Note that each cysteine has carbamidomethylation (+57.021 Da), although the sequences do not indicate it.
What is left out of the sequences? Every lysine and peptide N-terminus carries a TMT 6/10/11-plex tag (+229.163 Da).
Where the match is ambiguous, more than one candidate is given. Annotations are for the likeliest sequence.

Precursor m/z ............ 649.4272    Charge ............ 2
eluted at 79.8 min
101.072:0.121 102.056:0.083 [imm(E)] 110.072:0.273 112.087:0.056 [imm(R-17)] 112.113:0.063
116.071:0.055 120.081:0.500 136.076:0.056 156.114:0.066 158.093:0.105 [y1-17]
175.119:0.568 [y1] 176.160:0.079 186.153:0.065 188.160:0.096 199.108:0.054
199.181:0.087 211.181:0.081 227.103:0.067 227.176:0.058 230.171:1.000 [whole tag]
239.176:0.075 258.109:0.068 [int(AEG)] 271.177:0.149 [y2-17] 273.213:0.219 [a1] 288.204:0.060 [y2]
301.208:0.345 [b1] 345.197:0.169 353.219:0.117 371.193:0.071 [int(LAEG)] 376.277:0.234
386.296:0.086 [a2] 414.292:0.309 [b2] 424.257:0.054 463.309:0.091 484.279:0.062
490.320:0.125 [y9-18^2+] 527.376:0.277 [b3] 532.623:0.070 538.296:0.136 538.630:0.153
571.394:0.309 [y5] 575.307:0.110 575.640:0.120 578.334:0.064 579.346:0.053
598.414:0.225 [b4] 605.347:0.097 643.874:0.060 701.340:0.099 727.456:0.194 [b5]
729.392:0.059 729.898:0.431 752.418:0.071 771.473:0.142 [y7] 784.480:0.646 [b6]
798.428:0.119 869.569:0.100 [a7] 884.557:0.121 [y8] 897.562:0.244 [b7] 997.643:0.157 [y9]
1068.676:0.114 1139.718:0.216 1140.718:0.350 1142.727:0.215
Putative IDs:
#1 ALLAEGIILR (confident)
Chemical formula: C57[13C]4H109N14[15N]O15 | Share of listed intensity explained: 53% | Bond coverage: 9 of 9 | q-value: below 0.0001 | Protein's organism: Mus musculus | Measured neutral mass: 1296.840 Da

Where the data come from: The sample was prepared from Mus musculus. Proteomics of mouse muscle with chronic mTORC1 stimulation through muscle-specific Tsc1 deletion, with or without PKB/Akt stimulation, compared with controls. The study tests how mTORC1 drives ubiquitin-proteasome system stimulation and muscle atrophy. Conditions of this sample: material: skeletal muscle. Cleaved with trypsin. Instrument = Q Exactive HF.